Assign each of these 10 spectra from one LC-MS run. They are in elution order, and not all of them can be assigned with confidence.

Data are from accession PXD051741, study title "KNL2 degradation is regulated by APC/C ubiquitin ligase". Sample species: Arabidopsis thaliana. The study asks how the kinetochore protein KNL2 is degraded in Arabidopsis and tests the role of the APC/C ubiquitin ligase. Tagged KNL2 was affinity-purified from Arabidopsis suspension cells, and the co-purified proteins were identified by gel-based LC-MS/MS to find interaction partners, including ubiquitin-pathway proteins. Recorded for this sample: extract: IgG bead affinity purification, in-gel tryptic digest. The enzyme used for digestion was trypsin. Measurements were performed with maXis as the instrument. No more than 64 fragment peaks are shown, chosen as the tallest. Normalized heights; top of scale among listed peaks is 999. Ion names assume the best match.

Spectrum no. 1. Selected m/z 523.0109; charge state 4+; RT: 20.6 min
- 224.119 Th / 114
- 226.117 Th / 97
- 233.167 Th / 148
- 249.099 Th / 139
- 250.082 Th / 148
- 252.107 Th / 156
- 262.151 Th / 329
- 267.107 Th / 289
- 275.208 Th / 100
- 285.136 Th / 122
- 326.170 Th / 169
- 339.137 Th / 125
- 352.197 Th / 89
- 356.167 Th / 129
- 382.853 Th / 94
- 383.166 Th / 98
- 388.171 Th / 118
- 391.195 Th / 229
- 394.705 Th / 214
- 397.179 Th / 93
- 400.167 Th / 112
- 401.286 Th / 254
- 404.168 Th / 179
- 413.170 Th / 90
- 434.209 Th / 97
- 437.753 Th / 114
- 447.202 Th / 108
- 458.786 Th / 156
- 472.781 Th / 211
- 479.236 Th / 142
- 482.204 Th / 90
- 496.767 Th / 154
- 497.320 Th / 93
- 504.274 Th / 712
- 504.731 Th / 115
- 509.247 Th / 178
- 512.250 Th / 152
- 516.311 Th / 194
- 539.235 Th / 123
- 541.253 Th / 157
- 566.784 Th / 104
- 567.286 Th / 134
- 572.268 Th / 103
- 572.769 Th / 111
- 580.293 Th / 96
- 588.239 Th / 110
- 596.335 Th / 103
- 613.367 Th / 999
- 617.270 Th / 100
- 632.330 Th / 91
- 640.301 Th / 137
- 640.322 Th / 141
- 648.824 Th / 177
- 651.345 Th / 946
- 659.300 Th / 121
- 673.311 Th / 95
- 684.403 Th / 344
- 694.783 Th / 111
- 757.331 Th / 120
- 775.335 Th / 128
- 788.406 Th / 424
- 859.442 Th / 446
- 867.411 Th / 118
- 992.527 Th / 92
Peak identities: y3 = 401.29; y4 = 516.31; y5 = 613.37; y6 = 684.40; y10 = 992.53; y10++ = 496.77; b3 = 352.20; y5-NH3 = 596.34; b9-H2O++ = 504.73
Best match: TIHTYHSEGAGGGHAPDIIR
Assignment confidence: probable
Calculated mass: 2088.0137 Da | Measured neutral mass: 2088.014 Da

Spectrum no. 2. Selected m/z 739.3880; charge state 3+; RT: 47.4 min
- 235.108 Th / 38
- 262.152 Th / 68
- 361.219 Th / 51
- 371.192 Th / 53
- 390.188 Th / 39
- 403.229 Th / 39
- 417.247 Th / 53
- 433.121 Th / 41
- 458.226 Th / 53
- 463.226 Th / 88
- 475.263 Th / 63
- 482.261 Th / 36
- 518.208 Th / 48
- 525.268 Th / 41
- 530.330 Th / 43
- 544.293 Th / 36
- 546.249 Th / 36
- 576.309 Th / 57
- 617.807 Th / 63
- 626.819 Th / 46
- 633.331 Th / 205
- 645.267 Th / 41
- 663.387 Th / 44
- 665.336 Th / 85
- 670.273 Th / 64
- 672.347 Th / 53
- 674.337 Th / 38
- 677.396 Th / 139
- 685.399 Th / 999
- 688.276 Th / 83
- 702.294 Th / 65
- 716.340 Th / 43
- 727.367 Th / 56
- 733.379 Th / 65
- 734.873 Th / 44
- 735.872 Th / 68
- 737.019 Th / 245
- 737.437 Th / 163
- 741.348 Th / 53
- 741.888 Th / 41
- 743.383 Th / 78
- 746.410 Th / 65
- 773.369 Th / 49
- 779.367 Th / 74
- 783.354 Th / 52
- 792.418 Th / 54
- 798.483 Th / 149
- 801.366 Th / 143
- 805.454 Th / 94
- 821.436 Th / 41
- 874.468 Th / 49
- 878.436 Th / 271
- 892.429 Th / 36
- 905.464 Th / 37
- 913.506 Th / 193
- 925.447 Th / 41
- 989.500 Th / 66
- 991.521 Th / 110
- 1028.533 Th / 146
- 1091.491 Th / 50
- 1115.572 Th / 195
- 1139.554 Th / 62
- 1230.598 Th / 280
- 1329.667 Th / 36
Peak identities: y2 = 262.15; y5 = 463.23; y6 = 576.31; y7 = 633.33; y8 = 746.41; y9 = 874.47; y10 = 989.50; b13++ = 735.87; b14++ = 792.42; b5-H2O = 525.27; b7-NH3++ = 371.19; b13-NH3++ = 727.37; parent-H2O+++ = 733.38
Best match: GDKEISKDQILDQLGLGGSSR
Assignment confidence: probable
Calculated mass: 2215.1444 Da | Measured neutral mass: 2215.142 Da

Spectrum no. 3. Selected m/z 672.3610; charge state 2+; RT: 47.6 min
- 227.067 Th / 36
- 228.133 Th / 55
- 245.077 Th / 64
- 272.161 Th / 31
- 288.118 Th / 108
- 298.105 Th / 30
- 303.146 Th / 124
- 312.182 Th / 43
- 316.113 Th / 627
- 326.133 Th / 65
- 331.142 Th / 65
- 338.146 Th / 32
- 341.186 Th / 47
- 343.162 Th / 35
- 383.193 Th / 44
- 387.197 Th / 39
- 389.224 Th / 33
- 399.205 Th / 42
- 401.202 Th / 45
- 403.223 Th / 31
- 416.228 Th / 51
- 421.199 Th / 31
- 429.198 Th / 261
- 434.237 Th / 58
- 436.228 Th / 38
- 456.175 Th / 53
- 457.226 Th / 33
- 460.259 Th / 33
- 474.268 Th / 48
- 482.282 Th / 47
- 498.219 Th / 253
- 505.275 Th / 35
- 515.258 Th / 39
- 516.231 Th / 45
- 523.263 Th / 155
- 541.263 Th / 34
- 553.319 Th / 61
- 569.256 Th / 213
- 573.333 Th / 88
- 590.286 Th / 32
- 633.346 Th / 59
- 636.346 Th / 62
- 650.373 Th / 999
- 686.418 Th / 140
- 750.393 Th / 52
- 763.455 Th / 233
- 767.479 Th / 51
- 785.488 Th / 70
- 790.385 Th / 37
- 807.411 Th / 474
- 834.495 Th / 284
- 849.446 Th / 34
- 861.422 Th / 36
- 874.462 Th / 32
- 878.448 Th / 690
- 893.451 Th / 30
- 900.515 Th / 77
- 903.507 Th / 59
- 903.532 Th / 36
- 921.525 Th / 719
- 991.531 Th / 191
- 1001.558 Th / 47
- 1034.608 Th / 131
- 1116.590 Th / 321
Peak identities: y3 = 403.22; y4 = 474.27; y5 = 573.33; y6 = 686.42; y7 = 785.49; y8 = 900.52; y9 = 1001.56; y10 = 1116.59; b2 = 228.13; b3 = 343.16; y7-H2O = 767.48; b3-NH3 = 326.13
Best match: NIDTDVIVAEVR
Assignment confidence: probable
Calculated mass: 1342.7092 Da | Measured neutral mass: 1342.707 Da

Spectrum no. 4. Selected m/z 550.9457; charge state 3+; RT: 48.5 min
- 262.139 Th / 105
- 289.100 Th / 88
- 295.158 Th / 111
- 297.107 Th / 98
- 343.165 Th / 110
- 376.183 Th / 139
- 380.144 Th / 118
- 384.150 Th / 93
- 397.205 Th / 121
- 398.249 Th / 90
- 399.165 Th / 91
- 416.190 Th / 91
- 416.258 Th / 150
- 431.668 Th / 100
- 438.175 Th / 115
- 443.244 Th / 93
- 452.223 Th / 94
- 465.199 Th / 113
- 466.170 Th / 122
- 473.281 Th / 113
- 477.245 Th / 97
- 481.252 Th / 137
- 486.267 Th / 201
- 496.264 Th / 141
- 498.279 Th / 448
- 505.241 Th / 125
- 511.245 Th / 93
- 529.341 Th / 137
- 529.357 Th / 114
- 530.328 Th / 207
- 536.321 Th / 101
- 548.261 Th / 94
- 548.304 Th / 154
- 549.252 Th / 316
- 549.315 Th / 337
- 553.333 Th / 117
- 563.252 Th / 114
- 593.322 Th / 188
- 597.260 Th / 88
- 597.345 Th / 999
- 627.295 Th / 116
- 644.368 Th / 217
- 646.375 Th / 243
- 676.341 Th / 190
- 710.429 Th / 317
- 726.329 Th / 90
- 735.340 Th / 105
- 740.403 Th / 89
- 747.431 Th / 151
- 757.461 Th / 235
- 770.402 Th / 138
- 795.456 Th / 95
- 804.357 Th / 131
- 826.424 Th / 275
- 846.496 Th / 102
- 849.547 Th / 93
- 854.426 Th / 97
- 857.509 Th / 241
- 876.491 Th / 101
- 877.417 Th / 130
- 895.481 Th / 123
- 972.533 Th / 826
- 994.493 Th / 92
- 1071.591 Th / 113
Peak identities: y4 = 498.28; y5 = 597.35; y6 = 710.43; y7 = 857.51; y8 = 972.53; y9 = 1071.59; y4-NH3 = 481.25; b6-H2O = 399.17; SYVD internal = 465.20
Best match: GSGGASYVDFLVSVHR
Assignment confidence: probable
Calculated mass: 1649.8162 Da | Measured neutral mass: 1649.815 Da

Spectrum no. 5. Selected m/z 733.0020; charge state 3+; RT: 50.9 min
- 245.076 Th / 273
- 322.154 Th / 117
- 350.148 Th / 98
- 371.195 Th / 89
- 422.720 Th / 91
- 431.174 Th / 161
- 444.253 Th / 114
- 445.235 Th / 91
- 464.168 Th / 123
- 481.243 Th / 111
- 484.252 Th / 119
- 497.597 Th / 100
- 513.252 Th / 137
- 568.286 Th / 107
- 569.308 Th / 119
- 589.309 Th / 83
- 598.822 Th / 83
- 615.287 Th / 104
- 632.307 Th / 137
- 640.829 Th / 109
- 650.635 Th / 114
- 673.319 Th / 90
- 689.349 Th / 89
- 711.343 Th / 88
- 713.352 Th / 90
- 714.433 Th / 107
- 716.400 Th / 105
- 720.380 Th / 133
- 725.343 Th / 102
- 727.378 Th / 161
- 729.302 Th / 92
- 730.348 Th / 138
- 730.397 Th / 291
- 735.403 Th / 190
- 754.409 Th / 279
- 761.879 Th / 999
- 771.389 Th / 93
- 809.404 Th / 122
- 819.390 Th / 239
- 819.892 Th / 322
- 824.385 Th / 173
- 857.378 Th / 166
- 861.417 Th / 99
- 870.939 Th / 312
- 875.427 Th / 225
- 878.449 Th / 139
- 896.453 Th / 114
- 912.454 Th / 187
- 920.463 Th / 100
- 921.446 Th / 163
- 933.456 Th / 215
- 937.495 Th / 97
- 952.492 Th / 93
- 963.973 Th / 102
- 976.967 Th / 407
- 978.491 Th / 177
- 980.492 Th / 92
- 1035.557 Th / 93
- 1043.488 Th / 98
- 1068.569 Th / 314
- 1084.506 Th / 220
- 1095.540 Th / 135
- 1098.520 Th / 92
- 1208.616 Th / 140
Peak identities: y6 = 754.41; y9 = 1068.57; y10++ = 598.82; y12++ = 713.35; y13++ = 761.88; y14++ = 819.39; y16++ = 933.46; y17++ = 976.97; b2 = 245.08; y8-NH3 = 937.50; y14++ 13C = 819.89
Best match: DESDIDPNDQNSILEHLDK
Assignment confidence: probable
Calculated mass: 2195.9818 Da | Measured neutral mass: 2195.984 Da

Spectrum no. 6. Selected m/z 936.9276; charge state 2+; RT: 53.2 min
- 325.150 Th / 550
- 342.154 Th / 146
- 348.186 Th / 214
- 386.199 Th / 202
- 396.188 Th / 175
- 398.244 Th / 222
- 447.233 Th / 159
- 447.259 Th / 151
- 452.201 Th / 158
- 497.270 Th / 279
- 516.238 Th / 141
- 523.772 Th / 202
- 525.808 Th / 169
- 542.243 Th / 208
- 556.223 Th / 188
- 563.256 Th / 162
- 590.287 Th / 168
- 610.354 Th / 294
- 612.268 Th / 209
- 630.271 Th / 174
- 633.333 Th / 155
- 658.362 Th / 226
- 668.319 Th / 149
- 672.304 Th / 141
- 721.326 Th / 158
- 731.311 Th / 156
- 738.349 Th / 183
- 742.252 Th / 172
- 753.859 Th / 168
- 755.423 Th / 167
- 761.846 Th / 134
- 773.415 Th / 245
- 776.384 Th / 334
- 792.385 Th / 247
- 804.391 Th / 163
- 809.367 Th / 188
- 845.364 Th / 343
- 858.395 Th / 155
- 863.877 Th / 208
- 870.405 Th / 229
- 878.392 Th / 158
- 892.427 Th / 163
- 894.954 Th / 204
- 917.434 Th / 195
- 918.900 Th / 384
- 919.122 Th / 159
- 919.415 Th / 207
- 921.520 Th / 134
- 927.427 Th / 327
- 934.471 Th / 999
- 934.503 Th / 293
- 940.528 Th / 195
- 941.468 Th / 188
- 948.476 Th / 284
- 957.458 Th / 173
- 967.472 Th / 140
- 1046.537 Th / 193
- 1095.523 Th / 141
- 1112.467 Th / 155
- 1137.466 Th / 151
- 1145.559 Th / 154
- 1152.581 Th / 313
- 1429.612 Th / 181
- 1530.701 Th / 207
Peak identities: y7 = 967.47; y12 = 1530.70; y13++ = 809.37; b7 = 630.27; b15++ = 863.88; y11-H2O++ = 721.33; b4-H2O = 325.15; b5-H2O = 396.19; b7-H2O = 612.27
Best match: SPASAESEFYHFMELK
Assignment confidence: probable
Calculated mass: 1871.8400 Da | Measured neutral mass: 1871.841 Da

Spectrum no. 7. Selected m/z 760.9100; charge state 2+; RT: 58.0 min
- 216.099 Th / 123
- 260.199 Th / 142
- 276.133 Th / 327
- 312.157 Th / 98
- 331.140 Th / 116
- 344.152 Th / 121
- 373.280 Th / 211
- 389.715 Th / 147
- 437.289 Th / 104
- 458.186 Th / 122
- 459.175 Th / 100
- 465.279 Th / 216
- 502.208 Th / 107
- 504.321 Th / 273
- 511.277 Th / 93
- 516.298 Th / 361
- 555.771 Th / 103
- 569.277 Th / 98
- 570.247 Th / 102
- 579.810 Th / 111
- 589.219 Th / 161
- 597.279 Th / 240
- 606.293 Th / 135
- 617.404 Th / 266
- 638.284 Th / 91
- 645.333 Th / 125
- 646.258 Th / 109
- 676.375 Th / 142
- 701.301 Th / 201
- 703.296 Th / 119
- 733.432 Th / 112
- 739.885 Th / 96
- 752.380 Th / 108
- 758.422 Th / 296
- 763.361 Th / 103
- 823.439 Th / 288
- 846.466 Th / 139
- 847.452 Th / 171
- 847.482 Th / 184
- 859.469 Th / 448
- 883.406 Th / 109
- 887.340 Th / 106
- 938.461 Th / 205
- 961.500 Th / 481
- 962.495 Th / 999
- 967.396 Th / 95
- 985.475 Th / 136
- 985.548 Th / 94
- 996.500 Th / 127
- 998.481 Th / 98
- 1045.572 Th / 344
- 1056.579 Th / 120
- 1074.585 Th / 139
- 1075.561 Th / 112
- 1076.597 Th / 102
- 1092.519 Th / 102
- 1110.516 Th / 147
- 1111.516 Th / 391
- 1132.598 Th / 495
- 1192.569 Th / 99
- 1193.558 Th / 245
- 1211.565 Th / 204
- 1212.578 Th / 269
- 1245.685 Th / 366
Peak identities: y4 = 516.30; y5 = 645.33; y6 = 758.42; y7 = 859.47; y9 = 1045.57; y10 = 1132.60; y11 = 1245.69; b2 = 276.13
Best match: FQLSSVTLEPMLR
Assignment confidence: secure
Calculated mass: 1519.8069 Da | Measured neutral mass: 1519.805 Da

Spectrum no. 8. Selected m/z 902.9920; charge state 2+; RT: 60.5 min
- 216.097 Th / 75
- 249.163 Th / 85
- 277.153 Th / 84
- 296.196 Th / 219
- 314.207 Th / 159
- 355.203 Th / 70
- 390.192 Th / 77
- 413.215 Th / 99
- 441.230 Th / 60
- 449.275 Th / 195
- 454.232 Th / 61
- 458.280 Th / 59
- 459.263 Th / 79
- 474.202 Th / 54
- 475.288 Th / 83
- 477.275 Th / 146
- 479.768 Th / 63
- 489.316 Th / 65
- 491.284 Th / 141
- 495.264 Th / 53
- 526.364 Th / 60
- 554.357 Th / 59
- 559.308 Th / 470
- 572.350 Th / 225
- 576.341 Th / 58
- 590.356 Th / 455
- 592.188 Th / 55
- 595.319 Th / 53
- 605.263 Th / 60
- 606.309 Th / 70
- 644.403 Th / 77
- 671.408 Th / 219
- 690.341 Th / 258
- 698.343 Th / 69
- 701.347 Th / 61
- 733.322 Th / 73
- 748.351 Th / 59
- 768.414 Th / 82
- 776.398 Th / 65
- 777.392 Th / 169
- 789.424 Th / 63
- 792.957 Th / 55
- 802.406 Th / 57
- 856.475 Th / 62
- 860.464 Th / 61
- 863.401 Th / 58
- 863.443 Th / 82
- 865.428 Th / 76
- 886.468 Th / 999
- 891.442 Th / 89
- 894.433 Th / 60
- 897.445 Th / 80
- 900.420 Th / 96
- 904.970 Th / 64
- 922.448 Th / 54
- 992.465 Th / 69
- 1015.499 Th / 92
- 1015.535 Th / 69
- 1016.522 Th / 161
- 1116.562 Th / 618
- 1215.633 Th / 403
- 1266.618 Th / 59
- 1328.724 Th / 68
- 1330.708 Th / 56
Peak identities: y5 = 559.31; y6 = 690.34; y7 = 789.42; y8 = 886.47; y9 = 1015.50; y10 = 1116.56; y11 = 1215.63; y12 = 1328.72; b3 = 314.21; b4 = 477.28; b5 = 590.36; b3-H2O = 296.20; b4-H2O = 459.26; b5-H2O = 572.35; b6-H2O = 671.41; a4 = 449.28; IY internal = 277.15; TIYI internal = 491.28
Best match: VTIYIVTEPVMPLSDK
Assignment confidence: secure
Calculated mass: 1803.9692 Da | Measured neutral mass: 1803.969 Da

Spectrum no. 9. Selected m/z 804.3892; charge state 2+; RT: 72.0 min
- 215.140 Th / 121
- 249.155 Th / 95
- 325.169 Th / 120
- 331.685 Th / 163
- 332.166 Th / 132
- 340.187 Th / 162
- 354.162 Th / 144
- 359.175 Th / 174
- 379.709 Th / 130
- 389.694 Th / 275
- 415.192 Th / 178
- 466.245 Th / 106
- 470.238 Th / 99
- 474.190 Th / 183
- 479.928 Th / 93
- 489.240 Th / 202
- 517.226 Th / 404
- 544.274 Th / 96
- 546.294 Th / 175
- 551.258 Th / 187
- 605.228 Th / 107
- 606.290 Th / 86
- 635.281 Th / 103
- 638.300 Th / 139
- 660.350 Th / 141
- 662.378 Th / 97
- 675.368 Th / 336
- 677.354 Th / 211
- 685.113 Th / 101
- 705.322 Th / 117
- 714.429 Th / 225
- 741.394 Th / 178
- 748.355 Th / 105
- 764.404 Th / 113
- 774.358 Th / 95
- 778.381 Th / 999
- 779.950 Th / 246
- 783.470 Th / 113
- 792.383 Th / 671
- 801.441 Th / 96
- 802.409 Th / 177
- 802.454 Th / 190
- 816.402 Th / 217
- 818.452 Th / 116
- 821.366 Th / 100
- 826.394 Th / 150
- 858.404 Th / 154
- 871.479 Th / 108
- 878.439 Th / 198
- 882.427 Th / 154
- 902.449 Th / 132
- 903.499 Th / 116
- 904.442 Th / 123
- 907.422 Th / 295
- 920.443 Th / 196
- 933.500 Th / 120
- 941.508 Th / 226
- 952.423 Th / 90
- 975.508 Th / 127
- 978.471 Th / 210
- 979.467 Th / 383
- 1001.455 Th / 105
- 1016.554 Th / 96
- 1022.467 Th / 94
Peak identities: y7 = 677.35; y8 = 792.38; y9 = 978.47; b3 = 354.16; b4 = 517.23; b6 = 816.40
Best match: (pyro)-QELYLWDSVASSAR
Assignment confidence: probable
Calculated mass: 1606.7627 Da | Measured neutral mass: 1606.764 Da

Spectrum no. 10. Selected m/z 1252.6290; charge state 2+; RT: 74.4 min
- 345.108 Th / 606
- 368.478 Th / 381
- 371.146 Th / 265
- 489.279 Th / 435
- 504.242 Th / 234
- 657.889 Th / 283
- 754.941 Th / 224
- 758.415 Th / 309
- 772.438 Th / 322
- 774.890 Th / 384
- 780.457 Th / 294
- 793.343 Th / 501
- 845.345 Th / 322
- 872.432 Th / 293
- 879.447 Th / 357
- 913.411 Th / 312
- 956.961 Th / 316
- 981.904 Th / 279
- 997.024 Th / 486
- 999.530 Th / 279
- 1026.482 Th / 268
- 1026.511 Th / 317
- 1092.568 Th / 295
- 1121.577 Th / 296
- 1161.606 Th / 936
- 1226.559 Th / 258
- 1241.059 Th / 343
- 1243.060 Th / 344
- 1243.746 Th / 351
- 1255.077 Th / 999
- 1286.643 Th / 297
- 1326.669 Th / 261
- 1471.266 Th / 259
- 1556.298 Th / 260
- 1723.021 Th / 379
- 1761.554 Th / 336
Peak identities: y7 = 913.41; y8 = 1026.48; y10 = 1286.64; b7 = 793.34
Best match: FAEYPNALQIALFLDNM(ox)QYVK
Assignment confidence: uncertain
Measured neutral mass: 2503.243 Da